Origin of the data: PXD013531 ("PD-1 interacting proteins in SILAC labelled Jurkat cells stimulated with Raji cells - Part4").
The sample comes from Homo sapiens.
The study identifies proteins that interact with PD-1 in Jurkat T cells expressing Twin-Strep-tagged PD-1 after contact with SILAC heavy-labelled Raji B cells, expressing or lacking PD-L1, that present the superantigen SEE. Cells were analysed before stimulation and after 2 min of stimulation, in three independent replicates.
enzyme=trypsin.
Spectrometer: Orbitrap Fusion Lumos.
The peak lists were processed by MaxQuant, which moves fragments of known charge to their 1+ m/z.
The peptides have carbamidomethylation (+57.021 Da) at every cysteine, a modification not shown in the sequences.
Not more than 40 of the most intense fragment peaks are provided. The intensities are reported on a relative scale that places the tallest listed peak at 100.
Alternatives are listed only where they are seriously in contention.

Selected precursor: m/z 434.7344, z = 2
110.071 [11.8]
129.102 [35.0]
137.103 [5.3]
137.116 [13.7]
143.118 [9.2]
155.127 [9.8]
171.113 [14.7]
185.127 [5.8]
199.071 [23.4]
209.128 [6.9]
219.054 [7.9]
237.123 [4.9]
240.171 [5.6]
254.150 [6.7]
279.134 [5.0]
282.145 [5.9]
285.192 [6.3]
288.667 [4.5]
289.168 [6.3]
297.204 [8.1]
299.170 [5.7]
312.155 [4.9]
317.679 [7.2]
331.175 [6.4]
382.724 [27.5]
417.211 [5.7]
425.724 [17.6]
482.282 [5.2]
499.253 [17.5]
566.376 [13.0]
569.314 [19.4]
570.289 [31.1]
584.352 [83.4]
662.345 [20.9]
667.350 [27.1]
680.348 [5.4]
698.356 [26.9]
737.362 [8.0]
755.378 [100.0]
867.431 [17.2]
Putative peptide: LGESANAAK[Label:13C(6)15N(2)]
Match probability: 99%
Mods: a heavy SILAC label on K9
Elemental formula: C29[13C]6H61N9[15N]2O14
Theoretical neutral mass: 867.4541 Da
Protein: Sideroflexin-1 (SFXN1, Q9H9B4)
Position in protein: 215-223
Protein's organism: Homo sapiens
Neutral mass: 867.454 Da
Order not shown by the fragments: A5-N6
Peak annotations: 137.12 (y1-H2O), 143.12 (a2), 155.13 (y1), 171.11 (b2), 282.15 (b3-H2O), 297.20 (y3), 482.28 (y5), 569.31 (y6), 680.35 (y7-H2O), 698.36 (y7), 737.36 (y8-H2O), 755.38 (y8)